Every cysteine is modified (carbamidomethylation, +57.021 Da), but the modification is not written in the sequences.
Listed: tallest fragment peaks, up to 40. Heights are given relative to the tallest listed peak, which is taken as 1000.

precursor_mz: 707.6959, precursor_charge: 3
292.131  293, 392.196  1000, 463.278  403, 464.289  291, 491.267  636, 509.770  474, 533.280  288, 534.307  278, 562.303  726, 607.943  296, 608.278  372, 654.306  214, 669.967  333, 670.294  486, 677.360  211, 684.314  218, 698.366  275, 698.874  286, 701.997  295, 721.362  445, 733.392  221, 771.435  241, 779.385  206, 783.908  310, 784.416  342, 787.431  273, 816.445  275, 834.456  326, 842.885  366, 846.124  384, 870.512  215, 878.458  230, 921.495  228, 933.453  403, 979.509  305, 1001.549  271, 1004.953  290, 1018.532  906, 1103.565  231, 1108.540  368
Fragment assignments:
y9^2: 509.770
y6: 721.362
y7-H2O: 816.445
y7: 834.456
y8: 921.495
b8: 933.453
y18^2: 979.509
y9: 1018.532
b10: 1103.565
Peptide: YDQKPMVAVAPSLAEQFAR (90%)
Mods: none
Chemical formula: C95H149N25O28S
Calculated monoisotopic mass: 2120.0725 Da
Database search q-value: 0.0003
Species: Myxococcus xanthus
Measured neutral mass: 2120.066 Da

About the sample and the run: The sample was obtained from Myxococcus xanthus. Experimental condition: material: cells; treatment: biotin 100 µM and cephalexin 35 µg/ml; time: 4 h; medium: 1% CTT liquid medium; extract: streptavidin enrichment of biotinylated proteins, on-bead tryptic digest. The protein sample was treated with trypsin for digestion. Instrument: Orbitrap Exploris 480; fragmentation: HCD.